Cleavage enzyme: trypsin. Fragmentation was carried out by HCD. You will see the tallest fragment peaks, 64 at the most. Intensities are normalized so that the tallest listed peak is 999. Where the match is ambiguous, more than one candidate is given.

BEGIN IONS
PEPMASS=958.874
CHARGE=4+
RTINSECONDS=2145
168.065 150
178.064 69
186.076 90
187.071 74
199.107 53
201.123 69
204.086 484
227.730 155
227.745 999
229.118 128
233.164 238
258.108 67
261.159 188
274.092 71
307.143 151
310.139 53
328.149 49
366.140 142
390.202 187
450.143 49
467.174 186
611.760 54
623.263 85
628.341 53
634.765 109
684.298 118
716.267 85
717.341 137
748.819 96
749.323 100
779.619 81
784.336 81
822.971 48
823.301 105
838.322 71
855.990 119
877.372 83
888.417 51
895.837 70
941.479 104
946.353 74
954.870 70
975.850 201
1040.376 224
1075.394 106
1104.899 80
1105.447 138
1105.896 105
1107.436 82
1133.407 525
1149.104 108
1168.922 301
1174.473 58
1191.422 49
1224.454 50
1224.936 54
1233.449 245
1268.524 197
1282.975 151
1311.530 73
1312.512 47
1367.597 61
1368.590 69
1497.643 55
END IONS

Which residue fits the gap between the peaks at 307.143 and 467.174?
Difference 160.031, in line with cysteine (C) with carbamidomethylation (residue mass 160.031).

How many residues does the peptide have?
It contains 32 residues.

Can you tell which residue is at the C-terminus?
Lysine (K).

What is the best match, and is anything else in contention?
1) LFEPTEC[Carbamidomethyl]GNGYVEAGEEC[Carbamidomethyl]DC[Carbamidomethyl]GFHVEC[Carbamidomethyl]YGVC[Carbamidomethyl]C[Carbamidomethyl]K: 0.99

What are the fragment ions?
187.07: internal GE, 199.11: internal PT, 201.12: internal VE-CO, 229.12: internal VE, 233.16: a2, 258.11: internal EAG, 261.16: b2, 307.14: y2, 310.14: internal EPT-H2O, 328.15: internal EPT, 390.20: b3, 450.14: y3-NH3, 467.17: y3, 623.26: y5, 717.34: b6, 779.62: y19(3+), 838.32: y13(2+), 877.37: b7, 895.84: y14(2+), 946.35: y7, 975.85: y15(2+), 1040.38: y16(2+), 1075.39: y8, 1104.90: y17(2+), 1105.45: b10, 1133.41: y18(2+), 1168.92: y19(2+), 1174.47: y9, 1224.45: y20-H2O(2+), 1224.94: y20-NH3(2+), 1233.45: y20(2+), 1268.52: b11, 1282.98: y21(2+), 1311.53: y10, 1367.60: b12, 1368.59: b12 iso1

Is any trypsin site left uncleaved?
Missed sites: 0.

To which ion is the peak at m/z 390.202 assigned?
The m/z 390.202 peak is b3, meaning the first 3 residues (LFE), charge 1+.